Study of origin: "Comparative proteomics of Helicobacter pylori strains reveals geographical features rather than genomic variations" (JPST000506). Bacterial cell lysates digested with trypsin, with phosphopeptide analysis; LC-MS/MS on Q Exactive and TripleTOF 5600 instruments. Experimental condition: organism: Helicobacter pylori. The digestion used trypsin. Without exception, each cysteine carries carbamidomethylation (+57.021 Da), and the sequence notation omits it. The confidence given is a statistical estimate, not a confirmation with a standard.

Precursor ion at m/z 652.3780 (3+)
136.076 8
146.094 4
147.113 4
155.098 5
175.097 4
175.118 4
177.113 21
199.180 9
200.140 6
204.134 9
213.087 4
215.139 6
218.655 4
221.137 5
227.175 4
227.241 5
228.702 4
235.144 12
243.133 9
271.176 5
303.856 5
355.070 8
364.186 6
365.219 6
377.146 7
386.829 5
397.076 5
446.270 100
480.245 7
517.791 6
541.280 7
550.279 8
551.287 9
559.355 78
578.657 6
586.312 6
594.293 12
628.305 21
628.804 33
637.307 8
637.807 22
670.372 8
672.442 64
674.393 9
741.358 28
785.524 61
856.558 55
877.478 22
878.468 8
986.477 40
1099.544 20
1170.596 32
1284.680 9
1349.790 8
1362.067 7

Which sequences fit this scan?
AKLEDLSDNIAILIGTLR (prob. 99%)

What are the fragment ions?
y1 (175.118), IL-CO internal (199.180), b2 (200.140), TL internal (215.139), IL internal (227.175), LE internal (243.133), y2-NH3 (271.176), y4 (446.270), b10-H2O++ (541.280), b10++ (550.279), y5 (559.355), b6 (670.372), y6 (672.442), y7 (785.524), y8 (856.558), b9 (986.477), b10 (1099.544), b11 (1170.596)

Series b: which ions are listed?
b2, b6, b9, b10 and b11.

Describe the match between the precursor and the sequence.
Using the theoretical m/z of 652.3772, one obtains an error of +1.2 ppm.

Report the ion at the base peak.
The annotation at m/z 446.270 is y4, which stands for the last 4 residues (GTLR), charge 1+.

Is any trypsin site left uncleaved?
1, after K2.